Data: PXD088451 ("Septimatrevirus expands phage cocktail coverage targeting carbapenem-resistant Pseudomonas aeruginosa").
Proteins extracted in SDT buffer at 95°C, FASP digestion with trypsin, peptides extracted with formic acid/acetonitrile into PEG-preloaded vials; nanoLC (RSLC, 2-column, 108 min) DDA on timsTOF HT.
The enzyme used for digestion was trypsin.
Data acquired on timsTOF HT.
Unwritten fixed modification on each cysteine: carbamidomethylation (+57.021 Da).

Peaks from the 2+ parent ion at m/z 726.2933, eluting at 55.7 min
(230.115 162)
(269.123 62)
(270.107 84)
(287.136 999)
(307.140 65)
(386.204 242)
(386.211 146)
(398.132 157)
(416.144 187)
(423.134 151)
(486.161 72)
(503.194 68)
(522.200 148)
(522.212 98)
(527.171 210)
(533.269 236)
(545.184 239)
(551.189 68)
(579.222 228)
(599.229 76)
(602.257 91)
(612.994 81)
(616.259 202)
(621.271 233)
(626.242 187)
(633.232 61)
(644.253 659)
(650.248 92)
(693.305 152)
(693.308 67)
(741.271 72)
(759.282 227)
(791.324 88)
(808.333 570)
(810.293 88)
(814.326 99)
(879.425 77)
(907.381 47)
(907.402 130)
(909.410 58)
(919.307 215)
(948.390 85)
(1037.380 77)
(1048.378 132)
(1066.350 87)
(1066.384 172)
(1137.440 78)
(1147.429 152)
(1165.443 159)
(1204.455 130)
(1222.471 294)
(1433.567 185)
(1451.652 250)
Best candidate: GADGDEVDCFVGPN
ID confidence: confident, 99%
Other contenders: none found
Bonds covered: 8 of 13; From protein: Uncharacterized protein (A0A6M4B9T0); Measured neutral mass: 1450.572 Da; Termini: one end was not made by the enzyme; Residues the ladder does not order: G1-D5, P13-N14
Matched peaks: 230.12 y2, 269.12 y3-H2O, 270.11 y3-NH3, 287.14 y3, 386.20 y4, 398.13 b5-H2O, 416.14 b5, 423.13 internal DCF, 522.20 internal VDCF, 527.17 b6-H2O, 533.27 y5, 545.18 b6, 616.26 a7, 626.24 b7-H2O, 644.25 b7, 693.31 y6, 741.27 b8-H2O, 759.28 b8, 808.33 y7, 907.40 y8, 919.31 b9, 1048.38 b10-H2O, 1066.38 b10, 1147.43 b11-H2O, 1165.44 b11, 1204.46 b12-H2O, 1222.47 b12